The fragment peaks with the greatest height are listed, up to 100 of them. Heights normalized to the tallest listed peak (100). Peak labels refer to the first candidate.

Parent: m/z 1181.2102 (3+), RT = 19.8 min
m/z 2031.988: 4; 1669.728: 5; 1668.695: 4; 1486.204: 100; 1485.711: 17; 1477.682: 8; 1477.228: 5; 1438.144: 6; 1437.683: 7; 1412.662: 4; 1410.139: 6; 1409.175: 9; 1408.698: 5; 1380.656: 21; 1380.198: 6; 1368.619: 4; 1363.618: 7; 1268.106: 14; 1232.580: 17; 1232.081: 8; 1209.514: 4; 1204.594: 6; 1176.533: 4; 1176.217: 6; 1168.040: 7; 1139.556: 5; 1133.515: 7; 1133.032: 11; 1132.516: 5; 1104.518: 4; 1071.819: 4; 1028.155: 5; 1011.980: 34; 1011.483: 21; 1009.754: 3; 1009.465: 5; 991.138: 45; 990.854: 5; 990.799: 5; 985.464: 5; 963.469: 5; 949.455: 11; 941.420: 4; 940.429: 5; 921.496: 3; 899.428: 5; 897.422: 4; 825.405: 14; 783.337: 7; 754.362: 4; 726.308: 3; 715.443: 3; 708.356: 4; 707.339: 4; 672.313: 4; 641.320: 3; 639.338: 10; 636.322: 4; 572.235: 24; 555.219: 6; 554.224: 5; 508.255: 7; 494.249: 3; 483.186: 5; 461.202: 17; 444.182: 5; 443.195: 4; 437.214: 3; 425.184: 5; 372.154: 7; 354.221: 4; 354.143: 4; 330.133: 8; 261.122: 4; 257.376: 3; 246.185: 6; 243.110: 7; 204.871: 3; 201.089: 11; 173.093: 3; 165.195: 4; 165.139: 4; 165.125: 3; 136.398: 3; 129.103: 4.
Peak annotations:
m/z 129.10: y1-H2O+
m/z 173.09: a2+
m/z 201.09: b2+
m/z 243.11: int. GGQ
m/z 246.19: y2+
m/z 330.13: b3+
m/z 372.15: int. EGGQ
m/z 437.21: int. PGGPQ
m/z 444.18: b5+
m/z 508.26: int. PGGPQA
m/z 554.22: b6-H2O+
m/z 555.22: b6-NH3+
m/z 572.24: b6+
m/z 639.34: y5+
m/z 726.31: b8+
m/z 754.36: y6+
m/z 783.34: b9+
m/z 825.41: y7+
m/z 940.43: y8+
m/z 1011.48: y20++
m/z 1011.98: y20++ iso1
m/z 1132.52: y23++
m/z 1168.04: y24++
m/z 1232.08: y26++
m/z 1232.58: y26++ iso1
m/z 1368.62: y12+
m/z 1485.71: y32++
m/z 1668.70: y16+
Proposed peptide: AEEGGQPGGPQAGAAGGQPGAKAGGDDDVVDADYTEVK
Reliability: 90%
Competing matches: none close
PTMs: none
Elemental formula: C146H225N43O60
Monoisotopic mass: 3540.5877 Da
Share of listed intensity explained: 36%
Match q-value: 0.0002
Protein match: Chaperone protein DnaK (dnaK, A0A4P6HJ80)
Position in protein: 600-637

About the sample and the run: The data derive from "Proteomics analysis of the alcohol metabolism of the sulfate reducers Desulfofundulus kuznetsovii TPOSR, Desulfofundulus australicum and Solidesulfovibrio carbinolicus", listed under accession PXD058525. Sample details: material: cells; genotype: wild type; treatment: electron donor: ethanol; dose: 20 mM; medium: sulfate basal medium with cobalt and vitamin B12; time: mid-exponential phase. Enzyme: trypsin. The peptide ions were fragmented by HCD; the mass spectrometer was Orbitrap Exploris 480.